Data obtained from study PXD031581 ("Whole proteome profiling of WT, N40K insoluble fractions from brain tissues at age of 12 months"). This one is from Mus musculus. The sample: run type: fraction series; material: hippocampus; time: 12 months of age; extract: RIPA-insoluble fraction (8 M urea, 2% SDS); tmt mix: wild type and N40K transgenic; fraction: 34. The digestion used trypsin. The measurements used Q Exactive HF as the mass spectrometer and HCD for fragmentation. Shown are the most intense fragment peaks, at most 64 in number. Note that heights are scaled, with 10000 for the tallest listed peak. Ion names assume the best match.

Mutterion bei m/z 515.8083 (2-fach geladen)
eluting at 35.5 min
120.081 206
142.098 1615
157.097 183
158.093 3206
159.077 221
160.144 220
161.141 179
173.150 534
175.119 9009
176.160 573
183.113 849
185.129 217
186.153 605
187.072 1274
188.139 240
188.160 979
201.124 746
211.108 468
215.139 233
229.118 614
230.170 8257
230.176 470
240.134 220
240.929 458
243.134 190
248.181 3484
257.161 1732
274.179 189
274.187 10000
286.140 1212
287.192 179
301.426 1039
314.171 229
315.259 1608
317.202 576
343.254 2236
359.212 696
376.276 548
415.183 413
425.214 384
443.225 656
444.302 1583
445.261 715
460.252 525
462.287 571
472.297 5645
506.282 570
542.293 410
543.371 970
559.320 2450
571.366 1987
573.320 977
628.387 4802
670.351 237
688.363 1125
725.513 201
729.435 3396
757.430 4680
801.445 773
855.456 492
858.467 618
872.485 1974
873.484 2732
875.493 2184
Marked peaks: 175.119 [y1 +R]; 274.187 [y2 +V]; 460.252 [y4 +GE]; 559.320 [y5 +V]; 688.363 [y6 +E]; 343.254 [b1 +[TMT6plex]-L]; 472.297 [b2 +E]; 571.366 [b3 +V]; 628.387 [b4 +G]; 757.430 [b5 +E]; 158.093 [y1-NH3]; 257.161 [y2-NH3]; 443.225 [y4-NH3]; 542.293 [y5-NH3]; 670.351 [y6-H2O]; 315.259 [a1]; 444.302 [a2]; 543.371 [a3]; 729.435 [a5]; 157.097 [internal VG]; 159.077 [internal GE-CO]; 187.072 [internal GE]; 201.124 [internal EV-CO]; 211.108 [internal EV-H2O]; 229.118 [internal EV]; 286.140 [internal EVG]; 415.183 [internal EVGE]; 230.170 [tag ion]
Possible peptides:
1. [TMT6plex]-LEVGEVR: 0.99
Molecular formula: C42[13C]4H80N11[15N]O14
Calculated monoisotopic mass: 1029.6021 Da
Matched intensity: 72%
Cleavages seen: 6 of 6
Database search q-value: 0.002
Taxon: Mus musculus
Observed mass: 1029.602 Da
Order not fixed by the main ion series: none